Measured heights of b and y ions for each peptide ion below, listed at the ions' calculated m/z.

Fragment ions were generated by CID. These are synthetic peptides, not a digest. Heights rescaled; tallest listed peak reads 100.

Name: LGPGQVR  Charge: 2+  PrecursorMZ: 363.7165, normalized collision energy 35
m/z 171.11 intensité 4 (b2)
m/z 175.12 intensité 1 (y1)
m/z 268.17 intensité 1 (b3)
m/z 274.19 intensité 1 (y2)
m/z 278.66 intensité 100 (y5^2)
m/z 307.17 intensité 7 (y6^2)
m/z 325.19 intensité 1 (b4)
m/z 402.25 intensité 1 (y3)
m/z 453.25 intensité 1 (b5)
m/z 459.27 intensité 2 (y4)
m/z 552.31 intensité 1 (b6)
m/z 556.32 intensité 9 (y5)
m/z 613.34 intensité 5 (y6)

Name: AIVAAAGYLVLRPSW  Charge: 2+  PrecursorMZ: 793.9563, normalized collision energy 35
m/z 284.20 intensité 1 (b3)
m/z 292.13 intensité 3 (y2)
m/z 355.23 intensité 1 (b4)
m/z 389.18 intensité 51 (y3)
m/z 426.27 intensité 1 (b5)
m/z 497.31 intensité 1 (b6)
m/z 545.28 intensité 28 (y4)
m/z 554.33 intensité 1 (b7)
m/z 581.32 intensité 1 (y10^2)
m/z 599.87 intensité 5 (b12^2)
m/z 648.40 intensité 1 (b13^2)
m/z 652.36 intensité 1 (y12^2)
m/z 658.37 intensité 6 (y5)
m/z 691.91 intensité 1 (b14^2)
m/z 701.90 intensité 1 (y13^2)
m/z 717.39 intensité 2 (b8)
m/z 757.44 intensité 4 (y6)
m/z 758.44 intensité 1 (y14^2)
m/z 830.48 intensité 4 (b9)
m/z 870.52 intensité 2 (y7)
m/z 929.55 intensité 7 (b10)
m/z 1033.58 intensité 1 (y8)
m/z 1042.63 intensité 22 (b11)
m/z 1090.60 intensité 2 (y9)
m/z 1161.64 intensité 1 (y10)
m/z 1198.73 intensité 100 (b12)
m/z 1232.68 intensité 1 (y11)
m/z 1295.78 intensité 1 (b13)
m/z 1303.72 intensité 1 (y12)
m/z 1382.82 intensité 1 (b14)
m/z 1402.78 intensité 1 (y13)

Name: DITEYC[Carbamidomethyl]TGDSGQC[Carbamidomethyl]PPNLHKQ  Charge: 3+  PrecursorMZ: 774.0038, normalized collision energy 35
m/z 229.12 intensité 1 (b2)
m/z 263.16 intensité 1 (y4^2)
m/z 275.17 intensité 1 (y2)
m/z 320.18 intensité 1 (y5^2)
m/z 330.17 intensité 3 (b3)
m/z 368.71 intensité 1 (y6^2)
m/z 412.23 intensité 1 (y3)
m/z 417.24 intensité 12 (y7^2)
m/z 459.21 intensité 4 (b4)
m/z 497.25 intensité 3 (y8^2)
m/z 525.31 intensité 1 (y4)
m/z 561.28 intensité 1 (y9^2)
m/z 589.79 intensité 2 (y10^2)
m/z 622.27 intensité 6 (b5)
m/z 633.31 intensité 9 (y11^2)
m/z 639.36 intensité 1 (y5)
m/z 690.82 intensité 4 (y12^2)
m/z 719.33 intensité 18 (y13^2)
m/z 736.41 intensité 6 (y6)
m/z 782.30 intensité 1 (b6)
m/z 833.46 intensité 5 (y7)
m/z 849.87 intensité 38 (y15^2)
m/z 883.35 intensité 3 (b7)
m/z 931.40 intensité 68 (y16^2)
m/z 940.37 intensité 1 (b8)
m/z 993.49 intensité 1 (y8)
m/z 995.92 intensité 34 (y17^2)
m/z 1023.42 intensité 2 (b18^2)
m/z 1046.45 intensité 100 (y18^2)
m/z 1055.40 intensité 2 (b9)
m/z 1087.47 intensité 4 (b19^2)
m/z 1121.55 intensité 1 (y9)
m/z 1142.43 intensité 1 (b10)
m/z 1178.57 intensité 1 (y10)
m/z 1199.45 intensité 1 (b11)
m/z 1265.61 intensité 1 (y11)
m/z 1327.51 intensité 1 (b12)
m/z 1487.54 intensité 3 (b13)
m/z 1538.70 intensité 1 (y14)
m/z 1681.65 intensité 1 (b15)

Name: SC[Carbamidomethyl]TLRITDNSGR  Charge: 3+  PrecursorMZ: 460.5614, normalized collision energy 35
m/z 160.09 intensité 1 (y3^2)
m/z 175.12 intensité 1 (y1)
m/z 217.11 intensité 1 (y4^2)
m/z 232.14 intensité 1 (y2)
m/z 248.07 intensité 9 (b2)
m/z 274.62 intensité 1 (y5^2)
m/z 309.66 intensité 2 (b5^2)
m/z 319.17 intensité 1 (y3)
m/z 325.15 intensité 1 (y6^2)
m/z 349.12 intensité 1 (b3)
m/z 366.20 intensité 5 (b6^2)
m/z 381.69 intensité 1 (y7^2)
m/z 416.72 intensité 4 (b7^2)
m/z 433.22 intensité 5 (y4)
m/z 474.23 intensité 1 (b8^2)
m/z 516.28 intensité 9 (y9^2)
m/z 531.26 intensité 1 (b9^2)
m/z 548.24 intensité 5 (y5)
m/z 566.81 intensité 100 (y10^2)
m/z 603.28 intensité 1 (b11^2)
m/z 618.30 intensité 2 (b5)
m/z 646.82 intensité 2 (y11^2)
m/z 649.29 intensité 2 (y6)
m/z 731.39 intensité 1 (b6)
m/z 762.37 intensité 1 (y7)
m/z 832.43 intensité 1 (b7)
m/z 947.46 intensité 1 (b8)
m/z 1061.50 intensité 1 (b9)

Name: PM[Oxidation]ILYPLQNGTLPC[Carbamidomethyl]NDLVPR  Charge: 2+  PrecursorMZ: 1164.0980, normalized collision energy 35
m/z 358.18 intensité 6 (b3)
m/z 371.24 intensité 1 (y3)
m/z 471.26 intensité 8 (b4)
m/z 484.32 intensité 6 (y4)
m/z 592.81 intensité 1 (y10^2)
m/z 599.35 intensité 1 (y5)
m/z 634.33 intensité 22 (b5)
m/z 678.34 intensité 1 (y12^2)
m/z 713.39 intensité 2 (y6)
m/z 731.38 intensité 2 (b6)
m/z 742.37 intensité 1 (y13^2)
m/z 844.46 intensité 5 (b7)
m/z 847.44 intensité 6 (y15^2)
m/z 873.42 intensité 1 (y7)
m/z 928.97 intensité 4 (y16^2)
m/z 970.48 intensité 100 (y8)
m/z 972.52 intensité 13 (b8)
m/z 985.51 intensité 4 (y17^2)
m/z 1042.05 intensité 4 (y18^2)
m/z 1083.56 intensité 10 (y9)
m/z 1086.57 intensité 5 (b9)
m/z 1115.57 intensité 2 (y19^2)
m/z 1143.59 intensité 4 (b10)
m/z 1184.61 intensité 3 (y10)
m/z 1241.63 intensité 16 (y11)
m/z 1244.63 intensité 4 (b11)
m/z 1355.67 intensité 15 (y12)
m/z 1357.72 intensité 30 (b12)
m/z 1454.77 intensité 1 (b13)
m/z 1483.73 intensité 6 (y13)
m/z 1596.82 intensité 3 (y14)
m/z 1614.80 intensité 1 (b14)
m/z 1693.87 intensité 84 (y15)
m/z 1728.84 intensité 1 (b15)
m/z 1843.87 intensité 3 (b16)
m/z 1856.93 intensité 13 (y16)
m/z 1956.96 intensité 1 (b17)
m/z 1970.02 intensité 2 (y17)

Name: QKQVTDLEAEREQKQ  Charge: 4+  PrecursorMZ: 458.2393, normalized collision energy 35
m/z 129.08 intensité 1 (b2^2)
m/z 138.09 intensité 1 (y2^2)
m/z 147.08 intensité 5 (y1)
m/z 193.11 intensité 1 (b3^2)
m/z 202.12 intensité 1 (y3^2)
m/z 230.13 intensité 1 (y5^3)
m/z 242.65 intensité 3 (b4^2)
m/z 257.16 intensité 1 (b2)
m/z 266.64 intensité 1 (y4^2)
m/z 273.14 intensité 1 (y6^3)
m/z 275.17 intensité 6 (y2)
m/z 293.17 intensité 10 (b5^2)
m/z 296.82 intensité 1 (y7^3)
m/z 344.69 intensité 5 (y5^2)
m/z 350.68 intensité 6 (b6^2)
m/z 377.53 intensité 20 (y9^3)
m/z 385.22 intensité 4 (b3)
m/z 403.23 intensité 2 (y3)
m/z 407.23 intensité 8 (b7^2)
m/z 409.21 intensité 6 (y6^2)
m/z 415.87 intensité 5 (y10^3)
m/z 433.56 intensité 1 (b11^3)
m/z 444.73 intensité 66 (y7^2)
m/z 449.56 intensité 100 (y11^3)
m/z 471.75 intensité 3 (b8^2)
m/z 476.58 intensité 2 (b12^3)
m/z 484.29 intensité 3 (b4)
m/z 507.27 intensité 1 (b9^2)
m/z 509.25 intensité 64 (y8^2)
m/z 519.26 intensité 5 (b13^3)
m/z 525.27 intensité 2 (y13^3)
m/z 532.27 intensité 1 (y4)
m/z 561.96 intensité 9 (b14^3)
m/z 565.79 intensité 65 (y9^2)
m/z 571.79 intensité 1 (b10^2)
m/z 585.34 intensité 2 (b5)
m/z 623.31 intensité 75 (y10^2)
m/z 673.83 intensité 26 (y11^2)
m/z 688.37 intensité 1 (y5)
m/z 700.36 intensité 3 (b6)
m/z 714.36 intensité 2 (b12^2)
m/z 723.37 intensité 2 (y12^2)
m/z 778.39 intensité 4 (b13^2)
m/z 787.39 intensité 2 (y13^2)
m/z 813.45 intensité 1 (b7)
m/z 817.42 intensité 1 (y6)
m/z 888.45 intensité 1 (y7)
m/z 942.49 intensité 1 (b8)
m/z 1013.53 intensité 1 (b9)
m/z 1017.50 intensité 1 (y8)

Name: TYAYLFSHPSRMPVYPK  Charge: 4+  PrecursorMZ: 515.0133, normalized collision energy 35
m/z 147.11 intensité 1 (y1)
m/z 204.12 intensité 1 (y3^2)
m/z 244.17 intensité 4 (y2)
m/z 265.12 intensité 100 (b2)
m/z 297.50 intensité 1 (y7^3)
m/z 326.51 intensité 1 (y8^3)
m/z 336.16 intensité 21 (b3)
m/z 404.55 intensité 6 (y10^3)
m/z 407.23 intensité 1 (y3)
m/z 433.56 intensité 7 (y11^3)
m/z 445.75 intensité 1 (y7^2)
m/z 482.58 intensité 33 (y12^3)
m/z 485.57 intensité 4 (b12^3)
m/z 489.27 intensité 3 (y8^2)
m/z 492.23 intensité 6 (b8^2)
m/z 499.22 intensité 13 (b4)
m/z 506.30 intensité 20 (y4)
m/z 520.28 intensité 12 (y13^3)
m/z 537.79 intensité 18 (y9^2)
m/z 574.63 intensité 72 (y14^3)
m/z 584.28 intensité 2 (b10^2)
m/z 603.35 intensité 6 (y5)
m/z 605.30 intensité 3 (b15^3)
m/z 606.32 intensité 13 (y10^2)
m/z 612.30 intensité 1 (b5)
m/z 637.65 intensité 2 (b16^3)
m/z 649.84 intensité 36 (y11^2)
m/z 652.67 intensité 62 (y16^3)
m/z 662.33 intensité 1 (b11^2)
m/z 723.37 intensité 60 (y12^2)
m/z 727.85 intensité 1 (b12^2)
m/z 734.39 intensité 2 (y6)
m/z 759.37 intensité 1 (b6)
m/z 776.37 intensité 2 (b13^2)
m/z 779.91 intensité 57 (y13^2)
m/z 846.40 intensité 1 (b7)
m/z 861.45 intensité 5 (y14^2)
m/z 890.49 intensité 1 (y7)
m/z 896.96 intensité 1 (y15^2)
m/z 907.44 intensité 3 (b15^2)
m/z 1074.58 intensité 1 (y9)

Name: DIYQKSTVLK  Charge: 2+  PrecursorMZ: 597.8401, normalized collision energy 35
m/z 229.12 intensité 7 (b2)
m/z 260.20 intensité 8 (y2)
m/z 274.18 intensité 1 (y5^2)
m/z 324.67 intensité 1 (b5^2)
m/z 338.22 intensité 1 (y6^2)
m/z 359.27 intensité 2 (y3)
m/z 368.19 intensité 1 (b6^2)
m/z 392.18 intensité 5 (b3)
m/z 402.25 intensité 2 (y7^2)
m/z 460.31 intensité 6 (y4)
m/z 468.25 intensité 1 (b8^2)
m/z 483.78 intensité 100 (y8^2)
m/z 520.24 intensité 3 (b4)
m/z 524.79 intensité 1 (b9^2)
m/z 540.33 intensité 48 (y9^2)
m/z 547.34 intensité 29 (y5)
m/z 648.34 intensité 1 (b5)
m/z 675.44 intensité 38 (y6)
m/z 735.37 intensité 3 (b6)
m/z 803.50 intensité 26 (y7)
m/z 836.41 intensité 2 (b7)
m/z 935.48 intensité 10 (b8)
m/z 966.56 intensité 31 (y8)
m/z 1048.57 intensité 9 (b9)
m/z 1079.65 intensité 1 (y9)

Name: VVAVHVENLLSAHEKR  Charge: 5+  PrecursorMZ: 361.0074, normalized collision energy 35
m/z 152.11 intensité 1 (y2^2)
m/z 175.12 intensité 14 (y1)
m/z 190.44 intensité 1 (y4^3)
m/z 199.14 intensité 10 (b2)
m/z 214.12 intensité 1 (y5^3)
m/z 216.63 intensité 1 (y3^2)
m/z 243.13 intensité 5 (y6^3)
m/z 253.66 intensité 1 (b5^2)
m/z 270.18 intensité 1 (b3)
m/z 280.83 intensité 8 (y7^3)
m/z 285.16 intensité 64 (y4^2)
m/z 303.19 intensité 21 (b6^2)
m/z 303.21 intensité 21 (y2)
m/z 318.52 intensité 4 (y8^3)
m/z 320.68 intensité 13 (y5^2)
m/z 369.25 intensité 2 (b4)
m/z 420.74 intensité 52 (y7^2)
m/z 424.73 intensité 34 (b8^2)
m/z 432.26 intensité 37 (y3)
m/z 432.57 intensité 37 (y11^3)
m/z 457.26 intensité 1 (b13^3)
m/z 477.28 intensité 1 (y8^2)
m/z 478.26 intensité 2 (y12^3)
m/z 481.28 intensité 100 (b9^2)
m/z 506.31 intensité 1 (b5)
m/z 511.28 intensité 1 (y13^3)
m/z 534.30 intensité 1 (y9^2)
m/z 537.82 intensité 1 (b10^2)
m/z 569.32 intensité 8 (y4)
m/z 581.33 intensité 1 (b11^2)
m/z 598.82 intensité 1 (y10^2)
m/z 605.38 intensité 1 (b6)
m/z 640.35 intensité 1 (y5)
m/z 648.36 intensité 1 (y11^2)
m/z 734.42 intensité 1 (b7)
m/z 766.42 intensité 1 (y13^2)
m/z 840.47 intensité 1 (y7)
m/z 848.46 intensité 5 (b8)
m/z 851.47 intensité 1 (y15^2)
m/z 961.55 intensité 1 (b9)

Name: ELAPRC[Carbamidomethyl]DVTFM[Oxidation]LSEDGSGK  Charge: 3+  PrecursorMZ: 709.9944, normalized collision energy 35
m/z 204.13 intensité 2 (y2)
m/z 232.11 intensité 2 (y5^2)
m/z 243.13 intensité 3 (b2)
m/z 284.17 intensité 6 (b5^2)
m/z 291.17 intensité 5 (y3)
m/z 314.17 intensité 4 (b3)
m/z 340.15 intensité 6 (y7^2)
m/z 348.19 intensité 9 (y4)
m/z 364.18 intensité 1 (b6^2)
m/z 396.69 intensité 9 (y8^2)
m/z 411.22 intensité 4 (b4)
m/z 463.21 intensité 24 (y5)
m/z 470.21 intensité 11 (y9^2)
m/z 471.23 intensité 13 (b8^2)
m/z 521.75 intensité 10 (b9^2)
m/z 543.74 intensité 41 (y10^2)
m/z 567.32 intensité 6 (b5)
m/z 592.26 intensité 22 (y6)
m/z 594.27 intensité 21 (y11^2)
m/z 595.29 intensité 30 (b10^2)
m/z 643.80 intensité 8 (y12^2)
m/z 668.80 intensité 32 (b11^2)
m/z 679.29 intensité 100 (y7)
m/z 701.31 intensité 68 (y13^2)
m/z 725.35 intensité 24 (b12^2)
m/z 727.36 intensité 3 (b6)
m/z 768.86 intensité 22 (b13^2)
m/z 792.37 intensité 56 (y8)
m/z 833.38 intensité 14 (b14^2)
m/z 859.38 intensité 7 (y15^2)
m/z 890.90 intensité 24 (b15^2)
m/z 907.91 intensité 43 (y16^2)
m/z 919.41 intensité 17 (b16^2)
m/z 939.41 intensité 48 (y9)
m/z 941.45 intensité 11 (b8)
m/z 943.42 intensité 38 (y17^2)
m/z 962.92 intensité 8 (b17^2)
m/z 991.44 intensité 9 (b18^2)
m/z 999.97 intensité 8 (y18^2)
m/z 1042.50 intensité 9 (b9)
m/z 1086.48 intensité 15 (y10)
m/z 1187.52 intensité 5 (y11)
m/z 1189.57 intensité 5 (b10)
m/z 1286.59 intensité 1 (y12)
m/z 1336.60 intensité 2 (b11)
m/z 1401.62 intensité 1 (y13)
m/z 1449.69 intensité 1 (b12)